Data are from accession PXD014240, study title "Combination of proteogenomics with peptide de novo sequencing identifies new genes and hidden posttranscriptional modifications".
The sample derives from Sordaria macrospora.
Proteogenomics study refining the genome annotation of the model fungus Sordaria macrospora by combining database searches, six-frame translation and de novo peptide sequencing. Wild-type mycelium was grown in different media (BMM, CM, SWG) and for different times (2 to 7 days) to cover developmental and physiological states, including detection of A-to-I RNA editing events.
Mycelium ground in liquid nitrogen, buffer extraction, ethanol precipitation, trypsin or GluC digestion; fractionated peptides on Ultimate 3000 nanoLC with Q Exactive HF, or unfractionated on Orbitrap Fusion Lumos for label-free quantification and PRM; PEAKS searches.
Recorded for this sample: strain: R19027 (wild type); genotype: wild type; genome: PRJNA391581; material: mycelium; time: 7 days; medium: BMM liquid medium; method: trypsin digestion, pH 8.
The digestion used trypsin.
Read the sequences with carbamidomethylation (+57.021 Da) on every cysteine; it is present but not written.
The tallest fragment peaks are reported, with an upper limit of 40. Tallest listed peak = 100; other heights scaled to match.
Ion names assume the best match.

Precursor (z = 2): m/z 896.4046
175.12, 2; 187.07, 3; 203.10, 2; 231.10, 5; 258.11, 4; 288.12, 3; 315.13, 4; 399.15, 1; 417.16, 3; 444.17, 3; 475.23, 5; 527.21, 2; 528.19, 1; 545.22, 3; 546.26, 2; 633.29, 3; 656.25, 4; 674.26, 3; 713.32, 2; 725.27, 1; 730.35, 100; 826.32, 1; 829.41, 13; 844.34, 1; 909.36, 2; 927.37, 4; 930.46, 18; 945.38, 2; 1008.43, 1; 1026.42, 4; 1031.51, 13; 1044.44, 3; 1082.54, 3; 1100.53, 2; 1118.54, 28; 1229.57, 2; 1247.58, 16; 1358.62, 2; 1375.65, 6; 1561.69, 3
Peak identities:
175.12 → y1
475.23 → y5
546.26 → y6
633.29 → y7
730.35 → y8
829.41 → y9
930.46 → y10
1031.51 → y11
1118.54 → y12
1247.58 → y13
1375.65 → y14
1561.69 → y16
231.10 → b2
288.12 → b3
417.16 → b4
545.22 → b5
674.26 → b6
713.32 → y8-NH3
1100.53 → y12-H2O
1229.57 → y13-H2O
1358.62 → y14-NH3
399.15 → b4-H2O
527.21 → b5-H2O
528.19 → b5-NH3
656.25 → b6-H2O
844.34 → b8-H2O
945.38 → b9-H2O
1044.44 → b10-H2O
203.10 → a2
187.07 → internal-EG
258.11 → internal-EQ
315.13 → internal-GEQ
444.17 → internal-EGEQ
Putative peptide: TEGEQESTTVPSAGGGER [high]
Modifications: none
Precursor mass error: +1.6 ppm
Matched intensity: 94%
Bonds covered: 13 of 17
Source protein: Aminotransferase class I/classII large domain-containing protein (SMACR_07234, A0A8S8ZL35)
Position in protein: 493-510
Protein's organism: Sordaria macrospora
Precursor neutral mass: 1790.795 Da
Stretches of unproven order: T1-E2, G14-E17